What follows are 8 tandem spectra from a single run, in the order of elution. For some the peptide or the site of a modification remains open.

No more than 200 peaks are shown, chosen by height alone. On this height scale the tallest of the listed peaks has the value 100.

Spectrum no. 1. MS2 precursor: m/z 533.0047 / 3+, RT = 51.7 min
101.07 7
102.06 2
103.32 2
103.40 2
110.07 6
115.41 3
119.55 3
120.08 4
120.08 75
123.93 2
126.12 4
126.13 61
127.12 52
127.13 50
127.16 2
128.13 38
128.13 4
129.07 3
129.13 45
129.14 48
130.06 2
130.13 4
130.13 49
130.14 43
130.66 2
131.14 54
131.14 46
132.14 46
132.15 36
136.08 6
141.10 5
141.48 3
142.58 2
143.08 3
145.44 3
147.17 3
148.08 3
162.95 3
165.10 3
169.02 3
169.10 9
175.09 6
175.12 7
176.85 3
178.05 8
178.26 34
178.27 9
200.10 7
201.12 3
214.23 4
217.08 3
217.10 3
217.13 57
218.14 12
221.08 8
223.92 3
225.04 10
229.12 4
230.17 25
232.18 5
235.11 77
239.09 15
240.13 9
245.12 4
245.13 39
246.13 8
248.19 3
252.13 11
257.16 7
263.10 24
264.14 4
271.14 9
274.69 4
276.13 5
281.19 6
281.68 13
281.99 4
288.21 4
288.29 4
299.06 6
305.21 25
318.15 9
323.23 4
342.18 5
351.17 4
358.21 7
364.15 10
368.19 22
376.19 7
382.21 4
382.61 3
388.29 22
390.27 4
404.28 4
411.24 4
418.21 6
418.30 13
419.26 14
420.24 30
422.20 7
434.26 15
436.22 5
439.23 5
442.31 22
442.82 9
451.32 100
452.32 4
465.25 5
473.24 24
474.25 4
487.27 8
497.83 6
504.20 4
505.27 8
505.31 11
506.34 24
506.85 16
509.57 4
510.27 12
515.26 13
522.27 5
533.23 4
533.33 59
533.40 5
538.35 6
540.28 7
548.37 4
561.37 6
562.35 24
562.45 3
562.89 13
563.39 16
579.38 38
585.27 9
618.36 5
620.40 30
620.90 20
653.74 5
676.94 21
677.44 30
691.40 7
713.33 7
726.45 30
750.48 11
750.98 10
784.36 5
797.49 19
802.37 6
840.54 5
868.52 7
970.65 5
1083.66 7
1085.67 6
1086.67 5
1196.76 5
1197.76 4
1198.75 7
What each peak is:
* 451.32 = y1
* 442.31 = y2^2+
* 506.34 = y3^2+
* 562.89 = y4^2+
* 620.40 = y5^2+
* 676.94 = y6^2+
* 750.48 = y7^2+
* 245.13 = b2
* 358.21 = b3
* 473.24 = b4
* 497.83 = y3-NH3^2+
* 217.13 = a2
* 376.19 = int. FLD
* 101.07 = immonium Q
* 120.08 = immonium F
* 305.21 = tag ion
* 126.12 = reporter ion
* 126.13 = reporter ion
* 127.12 = reporter ion
* 127.13 = reporter ion
* 128.13 = reporter ion
* 128.13 = reporter ion
* 129.13 = reporter ion
* 129.14 = reporter ion
* 130.13 = reporter ion
* 130.13 = reporter ion
* 130.14 = reporter ion
* 131.14 = reporter ion
* 131.14 = reporter ion
* 132.14 = reporter ion
* 132.15 = reporter ion
* 218.14 = a2 M+1
* 246.13 = b2 M+1
* 442.82 = y2^2+ M+1
* 452.32 = y1 M+1
* 474.25 = b4 M+1
* 506.85 = y3^2+ M+1
* 563.39 = y4^2+ M+1
* 620.90 = y5^2+ M+1
* 677.44 = y6^2+ M+1
* 750.98 = y7^2+ M+1
Leading candidate: PFLDIQK[TMTpro]K[TMTpro]
Probability correct: 99%
Not ruled out: -
Calculated monoisotopic mass: 1595.9896 Da

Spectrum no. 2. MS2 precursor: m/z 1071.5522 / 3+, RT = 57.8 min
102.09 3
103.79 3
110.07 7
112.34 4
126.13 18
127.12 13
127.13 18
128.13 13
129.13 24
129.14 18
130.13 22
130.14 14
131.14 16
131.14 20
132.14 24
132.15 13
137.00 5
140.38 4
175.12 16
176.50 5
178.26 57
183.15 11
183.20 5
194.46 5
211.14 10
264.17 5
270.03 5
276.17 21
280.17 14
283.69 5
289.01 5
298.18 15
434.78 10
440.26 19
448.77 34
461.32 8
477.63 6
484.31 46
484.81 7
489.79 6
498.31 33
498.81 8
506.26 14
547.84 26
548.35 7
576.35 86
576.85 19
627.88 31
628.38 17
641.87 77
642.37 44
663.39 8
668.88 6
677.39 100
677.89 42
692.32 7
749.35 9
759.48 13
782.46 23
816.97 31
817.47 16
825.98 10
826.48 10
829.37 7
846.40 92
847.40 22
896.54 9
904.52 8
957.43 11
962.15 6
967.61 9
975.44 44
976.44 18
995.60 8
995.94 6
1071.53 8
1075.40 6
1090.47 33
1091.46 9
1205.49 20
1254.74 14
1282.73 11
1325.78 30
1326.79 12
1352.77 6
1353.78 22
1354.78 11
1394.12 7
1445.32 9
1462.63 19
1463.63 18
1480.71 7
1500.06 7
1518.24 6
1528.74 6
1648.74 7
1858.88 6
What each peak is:
* 175.12 = y1
* 276.17 = y2
* 506.26 = y4
* 692.32 = y6
* 749.35 = y7
* 846.40 = y8
* 975.44 = y9
* 1090.47 = y10
* 1205.49 = y11
* 1462.63 = y14
* 1648.74 = y16
* 1858.88 = y18
* 461.32 = b1
* 759.48 = b4
* 896.54 = b5
* 448.77 = b5^2+
* 995.60 = b6
* 498.31 = b6^2+
* 547.84 = b7^2+
* 576.35 = b8^2+
* 1282.73 = b9
* 641.87 = b9^2+
* 1353.78 = b10
* 677.39 = b10^2+
* 782.46 = b12^2+
* 825.98 = b13^2+
* 829.37 = y8-NH3
* 957.43 = y9-H2O
* 440.26 = b5-NH3^2+
* 489.79 = b6-NH3^2+
* 668.88 = b10-NH3^2+
* 816.97 = b13-H2O^2+
* 967.61 = a6
* 1254.74 = a9
* 1325.78 = a10
* 183.15 = int. PL-CO
* 211.14 = int. PL
* 280.17 = int. PLS-H2O
* 298.18 = int. PLS
* 110.07 = immonium H
* 126.13 = reporter ion
* 127.12 = reporter ion
* 127.13 = reporter ion
* 128.13 = reporter ion
* 129.13 = reporter ion
* 129.14 = reporter ion
* 130.13 = reporter ion
* 130.14 = reporter ion
* 131.14 = reporter ion
* 131.14 = reporter ion
* 132.14 = reporter ion
* 132.15 = reporter ion
* 498.81 = b6^2+ M+1
* 548.35 = b7^2+ M+1
* 576.85 = b8^2+ M+1
* 642.37 = b9^2+ M+1
* 677.89 = b10^2+ M+1
* 817.47 = b13-H2O^2+ M+1
* 826.48 = b13^2+ M+1
* 847.40 = y8 M+1
* 976.44 = y9 M+1
* 1091.46 = y10 M+1
* 1326.79 = a10 M+1
* 1354.78 = b10 M+1
* 1463.63 = y14 M+1
Leading candidate: [TMTpro]-RLGQHVVGMAPLSVGSLDDEPGGETETR at M+1
Probability correct: 99%
Not ruled out: -
Calculated monoisotopic mass: 3210.6264 Da

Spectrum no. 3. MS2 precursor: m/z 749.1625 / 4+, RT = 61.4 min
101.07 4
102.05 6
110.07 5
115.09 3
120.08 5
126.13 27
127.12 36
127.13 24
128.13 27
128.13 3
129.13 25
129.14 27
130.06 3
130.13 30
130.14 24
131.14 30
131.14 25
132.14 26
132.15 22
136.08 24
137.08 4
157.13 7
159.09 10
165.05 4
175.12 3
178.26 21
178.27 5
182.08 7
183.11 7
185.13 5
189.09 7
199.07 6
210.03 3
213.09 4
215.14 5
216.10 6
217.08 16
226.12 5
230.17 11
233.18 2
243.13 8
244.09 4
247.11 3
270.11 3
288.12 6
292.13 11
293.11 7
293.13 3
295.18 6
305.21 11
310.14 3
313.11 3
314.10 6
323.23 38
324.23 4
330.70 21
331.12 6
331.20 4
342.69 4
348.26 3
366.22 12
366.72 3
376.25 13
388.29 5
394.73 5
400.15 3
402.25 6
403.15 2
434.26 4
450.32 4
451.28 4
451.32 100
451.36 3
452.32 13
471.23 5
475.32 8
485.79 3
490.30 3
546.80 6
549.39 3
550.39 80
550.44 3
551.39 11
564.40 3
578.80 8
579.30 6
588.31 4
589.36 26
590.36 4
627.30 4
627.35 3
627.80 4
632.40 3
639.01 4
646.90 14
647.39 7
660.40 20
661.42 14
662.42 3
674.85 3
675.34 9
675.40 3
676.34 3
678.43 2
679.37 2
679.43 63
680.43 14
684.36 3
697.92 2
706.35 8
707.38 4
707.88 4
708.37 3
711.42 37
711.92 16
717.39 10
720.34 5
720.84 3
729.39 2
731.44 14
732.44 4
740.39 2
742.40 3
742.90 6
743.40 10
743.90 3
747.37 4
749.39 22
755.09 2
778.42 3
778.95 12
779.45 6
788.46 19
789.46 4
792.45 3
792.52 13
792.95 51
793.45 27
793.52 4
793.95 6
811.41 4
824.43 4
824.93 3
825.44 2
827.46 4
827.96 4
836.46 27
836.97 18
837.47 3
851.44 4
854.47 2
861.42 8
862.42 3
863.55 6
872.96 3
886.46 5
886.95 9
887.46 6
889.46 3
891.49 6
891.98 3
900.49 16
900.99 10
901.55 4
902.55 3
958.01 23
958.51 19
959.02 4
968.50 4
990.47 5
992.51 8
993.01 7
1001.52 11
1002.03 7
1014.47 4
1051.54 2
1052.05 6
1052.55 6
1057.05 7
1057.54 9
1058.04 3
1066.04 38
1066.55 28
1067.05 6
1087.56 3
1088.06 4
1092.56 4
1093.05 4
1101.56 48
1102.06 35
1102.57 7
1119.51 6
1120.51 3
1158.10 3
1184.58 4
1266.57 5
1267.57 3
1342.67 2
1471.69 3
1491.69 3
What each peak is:
* 451.32 = y1
* 564.40 = y2
* 863.55 = y5
* 1087.56 = y18^2+
* 475.32 = b2
* 660.40 = b4
* 731.44 = b5
* 1158.10 = y20-NH3^2+
* 101.07 = immonium Q
* 102.05 = immonium E
* 136.08 = immonium Y
* 305.21 = tag ion
* 126.13 = reporter ion
* 127.12 = reporter ion
* 127.13 = reporter ion
* 128.13 = reporter ion
* 128.13 = reporter ion
* 129.13 = reporter ion
* 129.14 = reporter ion
* 130.13 = reporter ion
* 130.14 = reporter ion
* 131.14 = reporter ion
* 131.14 = reporter ion
* 132.14 = reporter ion
* 132.15 = reporter ion
* 137.08 = immonium Y M+1
* 452.32 = y1 M+1
* 732.44 = b5 M+1
* 1088.06 = y18^2+ M+1
Leading candidate: [TMTpro]-IGQGASGTVYTAM[Oxidation]DVATGQEVAIK[TMTpro] at M+2
Probability correct: 35%
Not ruled out: -

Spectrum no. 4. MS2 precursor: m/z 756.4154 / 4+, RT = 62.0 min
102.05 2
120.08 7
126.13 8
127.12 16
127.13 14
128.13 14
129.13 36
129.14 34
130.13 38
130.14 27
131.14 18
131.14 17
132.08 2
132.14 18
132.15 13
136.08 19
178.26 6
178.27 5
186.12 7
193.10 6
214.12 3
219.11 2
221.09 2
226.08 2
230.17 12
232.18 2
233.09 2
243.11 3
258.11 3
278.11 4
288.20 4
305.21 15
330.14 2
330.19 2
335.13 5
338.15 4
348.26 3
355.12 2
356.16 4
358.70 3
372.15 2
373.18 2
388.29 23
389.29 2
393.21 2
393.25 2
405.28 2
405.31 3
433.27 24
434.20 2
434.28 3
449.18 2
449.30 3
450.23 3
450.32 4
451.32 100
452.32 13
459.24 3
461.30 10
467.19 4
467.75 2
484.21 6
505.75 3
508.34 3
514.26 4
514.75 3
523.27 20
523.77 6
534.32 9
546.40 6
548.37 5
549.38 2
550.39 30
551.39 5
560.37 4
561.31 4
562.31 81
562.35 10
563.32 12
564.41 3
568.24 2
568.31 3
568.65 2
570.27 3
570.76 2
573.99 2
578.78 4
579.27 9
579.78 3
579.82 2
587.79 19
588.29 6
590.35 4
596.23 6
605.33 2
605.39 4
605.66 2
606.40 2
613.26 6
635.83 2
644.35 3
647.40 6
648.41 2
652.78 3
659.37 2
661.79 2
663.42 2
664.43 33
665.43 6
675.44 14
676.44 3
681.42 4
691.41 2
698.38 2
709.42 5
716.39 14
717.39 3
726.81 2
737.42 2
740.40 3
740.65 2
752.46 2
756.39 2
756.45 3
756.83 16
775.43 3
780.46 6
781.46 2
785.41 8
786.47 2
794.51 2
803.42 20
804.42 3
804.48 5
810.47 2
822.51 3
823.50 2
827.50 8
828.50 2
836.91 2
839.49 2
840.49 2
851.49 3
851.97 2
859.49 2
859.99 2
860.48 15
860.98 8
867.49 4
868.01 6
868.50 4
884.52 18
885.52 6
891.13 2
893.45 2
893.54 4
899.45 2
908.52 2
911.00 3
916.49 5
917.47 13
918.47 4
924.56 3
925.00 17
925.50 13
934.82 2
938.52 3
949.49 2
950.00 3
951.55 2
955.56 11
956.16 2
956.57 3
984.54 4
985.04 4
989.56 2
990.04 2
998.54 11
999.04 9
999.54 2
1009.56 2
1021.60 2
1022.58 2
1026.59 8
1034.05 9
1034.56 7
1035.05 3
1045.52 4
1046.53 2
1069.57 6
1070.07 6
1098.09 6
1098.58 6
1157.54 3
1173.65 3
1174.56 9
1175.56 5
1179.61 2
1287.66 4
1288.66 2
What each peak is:
* 451.32 = y1
* 550.39 = y2
* 664.43 = y3
* 827.50 = y4
* 884.52 = y5
* 955.56 = y6
* 1026.59 = y7
* 1173.65 = y8
* 868.01 = y10^2+
* 924.56 = y11^2+
* 433.27 = b1
* 562.31 = b2
* 659.37 = b3
* 716.39 = b4
* 803.42 = b5
* 917.47 = b6
* 1045.52 = b7
* 1174.56 = b8
* 1287.66 = b9
* 860.48 = b10^2+
* 925.00 = b11^2+
* 998.54 = b12^2+
* 1034.05 = b13^2+
* 1069.57 = b14^2+
* 1098.09 = b15^2+
* 1179.61 = b16^2+
* 647.40 = y3-NH3
* 810.47 = y4-NH3
* 867.49 = y5-NH3
* 938.52 = y6-NH3
* 1009.56 = y7-NH3
* 859.49 = y10-NH3^2+
* 698.38 = b4-H2O
* 785.41 = b5-H2O
* 899.45 = b6-H2O
* 1157.54 = b8-NH3
* 851.97 = b10-NH3^2+
* 916.49 = b11-NH3^2+
* 405.28 = a1
* 534.32 = a2
* 775.43 = a5
* 186.12 = int. NV-CO
* 193.10 = int. GY-CO
* 214.12 = int. NV
* 219.11 = int. FA
* 221.09 = int. GY
* 243.11 = int. NQ
* 258.11 = int. QE
* 278.11 = int. YN
* 335.13 = int. GYN
* 356.16 = int. PGSN
* 372.15 = int. NQE
* 434.20 = int. GYNV
* 484.21 = int. PGSNQ
* 546.40 = int. IK[TMTpro]
* 562.35 = int. K[TMTpro]E
* 613.26 = int. PGSNQE
* 675.44 = int. EIK[TMTpro]
* 691.41 = int. K[TMTpro]EF-H2O
* 709.42 = int. K[TMTpro]EF
* 780.46 = int. K[TMTpro]EFA
* 804.48 = int. EIK[TMTpro]E
* 822.51 = int. IK[TMTpro]EF
* 102.05 = immonium E
* 120.08 = immonium F
* 136.08 = immonium Y
* 305.21 = tag ion
* 126.13 = reporter ion
* 127.12 = reporter ion
* 127.13 = reporter ion
* 128.13 = reporter ion
* 129.13 = reporter ion
* 129.14 = reporter ion
* 130.13 = reporter ion
* 130.14 = reporter ion
* 131.14 = reporter ion
* 131.14 = reporter ion
* 132.14 = reporter ion
* 132.15 = reporter ion
* 434.28 = b1 M+1
* 452.32 = y1 M+1
* 551.39 = y2 M+1
* 563.32 = b2 M+1
* 648.41 = y3-NH3 M+1
* 665.43 = y3 M+1
* 676.44 = int. EIK[TMTpro] M+1
* 717.39 = b4 M+1
* 781.46 = int. K[TMTpro]EFA M+1
* 823.50 = int. IK[TMTpro]EF M+1
* 828.50 = y4 M+1
* 860.98 = b10^2+ M+1
* 868.50 = y10^2+ M+1
* 885.52 = y5 M+1
* 918.47 = b6 M+1
* 925.50 = b11^2+ M+1
* 956.57 = y6 M+1
* 999.04 = b12^2+ M+1
* 999.54 = b12^2+ M+2
* 1034.56 = b13^2+ M+1
* 1035.05 = b13^2+ M+2
* 1046.53 = b7 M+1
* 1070.07 = b14^2+ M+1
* 1098.58 = b15^2+ M+1
* 1175.56 = b8 M+1
* 1288.66 = b9 M+1
Leading candidate: [TMTpro]-QEPGSNQEIK[TMTpro]EFAAGYNVK[TMTpro] at M+1
Probability correct: 99%
Not ruled out: -
Calculated monoisotopic mass: 3020.6389 Da

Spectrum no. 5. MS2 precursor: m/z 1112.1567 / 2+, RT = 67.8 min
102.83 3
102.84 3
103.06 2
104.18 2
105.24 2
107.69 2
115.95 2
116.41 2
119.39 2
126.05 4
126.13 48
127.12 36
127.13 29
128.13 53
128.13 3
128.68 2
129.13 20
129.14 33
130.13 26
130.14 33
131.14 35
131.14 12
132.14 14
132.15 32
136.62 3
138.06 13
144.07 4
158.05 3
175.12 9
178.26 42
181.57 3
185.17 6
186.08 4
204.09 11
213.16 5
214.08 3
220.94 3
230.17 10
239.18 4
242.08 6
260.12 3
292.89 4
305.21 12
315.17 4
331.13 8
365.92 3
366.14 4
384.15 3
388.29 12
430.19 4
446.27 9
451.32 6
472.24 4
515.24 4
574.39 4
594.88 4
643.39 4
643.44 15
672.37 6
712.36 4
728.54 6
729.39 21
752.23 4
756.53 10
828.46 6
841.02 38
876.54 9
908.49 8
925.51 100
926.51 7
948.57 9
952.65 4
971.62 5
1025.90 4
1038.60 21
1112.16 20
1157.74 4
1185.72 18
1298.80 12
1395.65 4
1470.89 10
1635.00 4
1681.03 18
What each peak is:
* 175.12 = y1
* 446.27 = y4
* 672.37 = y6
* 729.39 = y7
* 828.46 = y8
* 925.51 = y9
* 1038.60 = y10
* 1470.89 = y11
* 1681.03 = y13
* 841.02 = y13^2+
* 876.54 = y14^2+
* 948.57 = y16^2+
* 213.16 = b2
* 472.24 = b5
* 1185.72 = b9
* 1298.80 = b10
* 712.36 = y7-NH3
* 908.49 = y9-NH3
* 185.17 = a2
* 1112.16 = p^2+
* 331.13 = int. DSGA
* 643.44 = int. PIK[TMTpro]
* 756.53 = int. PIK[TMTpro]I
* 952.65 = int. PIK[TMTpro]IPV
* 305.21 = tag ion
* 126.13 = reporter ion
* 127.12 = reporter ion
* 127.13 = reporter ion
* 128.13 = reporter ion
* 128.13 = reporter ion
* 129.13 = reporter ion
* 129.14 = reporter ion
* 130.13 = reporter ion
* 130.14 = reporter ion
* 131.14 = reporter ion
* 131.14 = reporter ion
* 132.14 = reporter ion
* 132.15 = reporter ion
* 926.51 = y9 M+1
Leading candidate: VLDSGAPIK[TMTpro]IPVGPETLGR
Probability correct: 99%
Not ruled out: -
Calculated monoisotopic mass: 2222.2959 Da

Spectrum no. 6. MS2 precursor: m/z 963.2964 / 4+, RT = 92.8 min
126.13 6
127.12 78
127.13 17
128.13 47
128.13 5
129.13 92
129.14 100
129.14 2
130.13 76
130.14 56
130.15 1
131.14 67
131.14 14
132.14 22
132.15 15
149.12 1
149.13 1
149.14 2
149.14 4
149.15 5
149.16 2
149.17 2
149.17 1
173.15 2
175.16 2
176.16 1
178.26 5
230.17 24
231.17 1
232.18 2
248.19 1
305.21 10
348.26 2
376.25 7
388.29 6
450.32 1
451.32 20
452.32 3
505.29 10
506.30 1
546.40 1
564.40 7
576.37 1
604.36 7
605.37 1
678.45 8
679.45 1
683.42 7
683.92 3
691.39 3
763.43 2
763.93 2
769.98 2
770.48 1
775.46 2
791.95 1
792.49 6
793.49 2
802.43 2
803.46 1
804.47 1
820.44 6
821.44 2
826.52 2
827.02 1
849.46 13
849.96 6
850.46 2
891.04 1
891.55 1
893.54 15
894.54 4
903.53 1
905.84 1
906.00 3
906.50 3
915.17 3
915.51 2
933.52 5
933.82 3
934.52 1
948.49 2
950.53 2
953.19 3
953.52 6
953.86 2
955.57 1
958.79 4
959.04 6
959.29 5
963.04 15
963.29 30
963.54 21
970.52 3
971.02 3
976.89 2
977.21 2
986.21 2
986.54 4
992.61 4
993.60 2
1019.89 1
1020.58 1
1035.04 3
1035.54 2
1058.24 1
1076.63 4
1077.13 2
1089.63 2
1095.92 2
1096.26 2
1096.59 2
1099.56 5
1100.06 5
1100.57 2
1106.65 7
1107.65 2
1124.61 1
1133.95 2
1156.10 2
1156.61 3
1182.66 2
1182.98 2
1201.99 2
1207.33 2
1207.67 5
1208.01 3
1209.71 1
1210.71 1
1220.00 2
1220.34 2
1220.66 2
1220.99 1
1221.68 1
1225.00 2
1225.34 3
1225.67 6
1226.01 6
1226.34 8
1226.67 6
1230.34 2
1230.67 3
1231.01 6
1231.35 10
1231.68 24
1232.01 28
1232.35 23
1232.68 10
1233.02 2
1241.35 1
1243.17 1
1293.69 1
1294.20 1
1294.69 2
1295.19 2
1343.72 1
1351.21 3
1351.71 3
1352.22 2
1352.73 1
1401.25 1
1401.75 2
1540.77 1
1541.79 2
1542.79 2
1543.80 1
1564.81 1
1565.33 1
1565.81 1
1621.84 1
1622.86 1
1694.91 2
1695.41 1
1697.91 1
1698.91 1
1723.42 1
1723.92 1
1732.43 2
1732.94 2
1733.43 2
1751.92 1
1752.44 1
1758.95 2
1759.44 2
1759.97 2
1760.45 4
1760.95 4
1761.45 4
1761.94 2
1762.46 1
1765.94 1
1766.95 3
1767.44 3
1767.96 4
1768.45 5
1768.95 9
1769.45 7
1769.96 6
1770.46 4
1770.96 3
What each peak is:
* 451.32 = y1
* 564.40 = y2
* 678.45 = y3
* 792.49 = y4
* 893.54 = y5
* 992.61 = y6
* 1106.65 = y7
* 769.98 = y8^2+
* 826.52 = y9^2+
* 891.04 = y10^2+
* 955.57 = y11^2+
* 1076.63 = y13^2+
* 376.25 = b1
* 505.29 = b2
* 604.36 = b3
* 691.39 = b4
* 820.44 = b5
* 933.52 = b6
* 683.42 = b7^2+
* 763.43 = b8^2+
* 791.95 = b9^2+
* 1697.91 = b10
* 849.46 = b10^2+
* 906.00 = b11^2+
* 970.52 = b12^2+
* 1035.04 = b13^2+
* 1099.56 = b14^2+
* 1156.10 = b15^2+
* 915.17 = b16^3+
* 953.19 = b17^3+
* 986.21 = b18^3+
* 1019.89 = b19^3+
* 1095.92 = b21^3+
* 546.40 = y2-H2O
* 775.46 = y4-NH3
* 1089.63 = y7-NH3
* 802.43 = b5-H2O
* 348.26 = a1
* 576.37 = a3
* 958.79 = p-NH3^4+
* 963.04 = p^4+
* 305.21 = tag ion
* 126.13 = reporter ion
* 127.12 = reporter ion
* 127.13 = reporter ion
* 128.13 = reporter ion
* 128.13 = reporter ion
* 129.13 = reporter ion
* 129.14 = reporter ion
* 129.14 = reporter ion
* 130.13 = reporter ion
* 130.14 = reporter ion
* 130.15 = reporter ion
* 131.14 = reporter ion
* 131.14 = reporter ion
* 132.14 = reporter ion
* 132.15 = reporter ion
* 452.32 = y1 M+1
* 506.30 = b2 M+1
* 605.37 = b3 M+1
* 679.45 = y3 M+1
* 683.92 = b7^2+ M+1
* 763.93 = b8^2+ M+1
* 770.48 = y8^2+ M+1
* 793.49 = y4 M+1
* 821.44 = b5 M+1
* 827.02 = y9^2+ M+1
* 849.96 = b10^2+ M+1
* 850.46 = b10^2+ M+2
* 891.55 = y10^2+ M+1
* 894.54 = y5 M+1
* 906.50 = b11^2+ M+1
* 915.51 = b16^3+ M+1
* 934.52 = b6 M+1
* 953.52 = b17^3+ M+1
* 953.86 = b17^3+ M+2
* 959.04 = p-NH3^4+ M+1
* 959.29 = p-NH3^4+ M+2
* 963.29 = p^4+ M+1
* 963.54 = p^4+ M+2
* 971.02 = b12^2+ M+1
* 986.54 = b18^3+ M+1
* 993.60 = y6 M+1
* 1035.54 = b13^2+ M+1
* 1077.13 = y13^2+ M+1
* 1096.26 = b21^3+ M+1
* 1096.59 = b21^3+ M+2
* 1100.06 = b14^2+ M+1
* 1100.57 = b14^2+ M+2
* 1107.65 = y7 M+1
* 1156.61 = b15^2+ M+1
* 1698.91 = b10 M+1
Leading candidate: [TMTpro]-AEVSELK[TMTpro]C[Carbamidomethyl]GDLEEELK[TMTpro]NVTNNLK[TMTpro] at M+1
Probability correct: 99%
Not ruled out: -
Calculated monoisotopic mass: 3848.1347 Da

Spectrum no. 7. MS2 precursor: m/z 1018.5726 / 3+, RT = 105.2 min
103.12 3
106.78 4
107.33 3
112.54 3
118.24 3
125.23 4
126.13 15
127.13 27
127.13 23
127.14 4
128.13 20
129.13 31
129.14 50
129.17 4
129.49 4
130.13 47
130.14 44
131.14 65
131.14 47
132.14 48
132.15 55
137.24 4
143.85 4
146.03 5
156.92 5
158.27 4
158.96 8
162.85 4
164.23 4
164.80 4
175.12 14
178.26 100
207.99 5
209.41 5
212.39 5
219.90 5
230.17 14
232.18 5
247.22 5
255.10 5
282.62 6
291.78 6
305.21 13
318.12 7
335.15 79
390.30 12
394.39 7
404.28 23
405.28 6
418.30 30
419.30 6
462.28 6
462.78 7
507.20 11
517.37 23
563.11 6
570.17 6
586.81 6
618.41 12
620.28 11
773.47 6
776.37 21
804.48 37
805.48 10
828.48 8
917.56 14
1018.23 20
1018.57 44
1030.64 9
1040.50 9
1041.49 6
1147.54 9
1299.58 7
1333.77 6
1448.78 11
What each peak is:
* 175.12 = y1
* 335.15 = y2
* 507.20 = y4
* 620.28 = y5
* 776.37 = y7
* 1147.54 = y10
* 418.30 = b1
* 517.37 = b2
* 618.41 = b3
* 804.48 = b5
* 917.56 = b6
* 1030.64 = b7
* 318.12 = y2-NH3
* 390.30 = a1
* 1018.23 = p^3+
* 305.21 = tag ion
* 126.13 = reporter ion
* 127.13 = reporter ion
* 127.13 = reporter ion
* 127.14 = reporter ion
* 128.13 = reporter ion
* 129.13 = reporter ion
* 129.14 = reporter ion
* 130.13 = reporter ion
* 130.14 = reporter ion
* 131.14 = reporter ion
* 131.14 = reporter ion
* 132.14 = reporter ion
* 132.15 = reporter ion
* 419.30 = b1 M+1
* 805.48 = b5 M+1
* 1018.57 = p^3+ M+1
Leading candidate: [TMTpro]-LVTADIITVENK[TMTpro]ELEGVLGDC[Carbamidomethyl]R at M+1
Probability correct: 98%
Not ruled out: -
Calculated monoisotopic mass: 3051.6771 Da

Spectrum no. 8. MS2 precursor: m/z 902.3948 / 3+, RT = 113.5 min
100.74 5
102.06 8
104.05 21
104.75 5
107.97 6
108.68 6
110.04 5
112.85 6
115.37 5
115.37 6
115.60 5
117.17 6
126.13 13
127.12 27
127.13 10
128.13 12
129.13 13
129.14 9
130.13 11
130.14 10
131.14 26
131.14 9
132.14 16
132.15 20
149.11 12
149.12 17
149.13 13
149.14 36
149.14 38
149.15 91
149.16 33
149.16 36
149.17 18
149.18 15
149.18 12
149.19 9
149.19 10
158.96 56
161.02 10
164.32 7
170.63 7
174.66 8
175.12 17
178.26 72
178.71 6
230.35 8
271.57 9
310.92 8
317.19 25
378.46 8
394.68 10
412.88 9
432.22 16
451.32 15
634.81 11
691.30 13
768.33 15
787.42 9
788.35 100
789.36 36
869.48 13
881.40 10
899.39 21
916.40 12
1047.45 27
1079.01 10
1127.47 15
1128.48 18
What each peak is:
* 175.12 = y1
* 317.19 = y3
* 432.22 = y4
* 691.30 = y7
* 788.35 = y8
* 394.68 = y8^2+
* 916.40 = y9
* 1047.45 = y10
* 768.33 = b7
* 881.40 = b8
* 1127.47 = b10
* 899.39 = y9-NH3
* 102.06 = immonium E
* 104.05 = immonium M
* 126.13 = reporter ion
* 127.12 = reporter ion
* 127.13 = reporter ion
* 128.13 = reporter ion
* 129.13 = reporter ion
* 129.14 = reporter ion
* 130.13 = reporter ion
* 130.14 = reporter ion
* 131.14 = reporter ion
* 131.14 = reporter ion
* 132.14 = reporter ion
* 132.15 = reporter ion
* 789.36 = y8 M+1
* 1128.48 = b10 M+1
Leading candidate: M[Oxidation]FTSGIDLMDMASELMQPSGDDAAR
Probability correct: 90%
Not ruled out: -
Calculated monoisotopic mass: 2704.1489 Da

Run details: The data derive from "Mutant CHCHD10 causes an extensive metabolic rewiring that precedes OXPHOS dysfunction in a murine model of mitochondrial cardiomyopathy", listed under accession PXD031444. Source species: Mus musculus. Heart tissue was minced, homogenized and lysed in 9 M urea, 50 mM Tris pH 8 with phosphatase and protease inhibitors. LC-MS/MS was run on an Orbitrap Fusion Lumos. Conditions of this sample: material: heart. The enzyme used for digestion was trypsin. Instrument: Orbitrap Fusion Lumos, HCD.